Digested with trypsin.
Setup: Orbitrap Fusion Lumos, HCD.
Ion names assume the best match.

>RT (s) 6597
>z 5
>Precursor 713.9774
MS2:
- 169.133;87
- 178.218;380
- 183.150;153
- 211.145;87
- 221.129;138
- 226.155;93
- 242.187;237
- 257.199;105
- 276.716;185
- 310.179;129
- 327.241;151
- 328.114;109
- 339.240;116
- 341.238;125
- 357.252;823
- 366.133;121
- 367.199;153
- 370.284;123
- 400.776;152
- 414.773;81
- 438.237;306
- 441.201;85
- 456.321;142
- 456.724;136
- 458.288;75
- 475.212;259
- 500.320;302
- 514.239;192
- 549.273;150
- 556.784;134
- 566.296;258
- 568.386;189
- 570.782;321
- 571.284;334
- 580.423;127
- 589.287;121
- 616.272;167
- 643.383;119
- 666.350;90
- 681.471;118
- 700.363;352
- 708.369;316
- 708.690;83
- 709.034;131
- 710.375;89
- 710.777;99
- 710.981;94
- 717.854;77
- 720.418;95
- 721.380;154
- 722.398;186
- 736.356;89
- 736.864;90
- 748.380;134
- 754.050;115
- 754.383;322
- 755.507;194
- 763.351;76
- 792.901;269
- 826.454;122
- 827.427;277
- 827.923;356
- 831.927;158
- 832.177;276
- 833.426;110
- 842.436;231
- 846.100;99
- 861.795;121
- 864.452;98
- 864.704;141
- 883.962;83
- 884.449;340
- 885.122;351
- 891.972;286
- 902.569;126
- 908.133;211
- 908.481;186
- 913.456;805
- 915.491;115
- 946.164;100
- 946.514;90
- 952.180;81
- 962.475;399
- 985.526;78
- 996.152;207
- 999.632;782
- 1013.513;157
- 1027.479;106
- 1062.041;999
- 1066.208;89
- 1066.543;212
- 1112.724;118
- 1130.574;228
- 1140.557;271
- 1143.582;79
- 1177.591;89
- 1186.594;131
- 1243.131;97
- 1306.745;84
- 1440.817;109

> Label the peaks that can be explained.
y2 +YK (310.179), y3 +G (367.199), y4 +A (438.237), y5 +Q (566.296), y7 +LF (826.454), y13^2 (721.380), y15^2 +PD (827.427), y16^2 +L (883.962), y18^2 +VC(+57.02) (1013.513), y19^2 +P (1062.041), y19^3 (708.369), y20^2 +H (1130.574), y20^3 (754.050), y22^3 +YI (846.100), y23^3 +D (884.449), y24^3 +S (913.456), y25^3 +F (962.475), y26^3 +T (996.152), y28^3 +PI (1066.208), b2 +LK (242.187), b3 +K (370.284), b5 +PI (580.423), b6 +T (681.471), b6^2 (341.238), b7^2 +F (414.773), b8^2 +S (458.288), b11 +DYI (1306.745), b12^2 +H (722.398), b23^3 (885.122), y5-NH3 (549.273), b15-NH3^2 (891.972), parent-H2O^5 (710.375), internal-KPI (339.240), internal-SDY (366.133), y15^2 isotope (827.923), y28^3 isotope (1066.543)

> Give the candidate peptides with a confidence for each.
LKKPITFSDYIHPVC(+57.02)LPDRETAASLFQAGYK
ID confidence: secure

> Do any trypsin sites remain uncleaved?
Total missed: 2 (after K2 and R19).

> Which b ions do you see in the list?
b2, b3, b5, b6, b7, b8, b11, b12 and b23.

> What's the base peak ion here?
At m/z 1062.041 the ion is y19^2, which denotes the last 19 residues (PVCLPDRETAASLFQAGYK), charge 2+.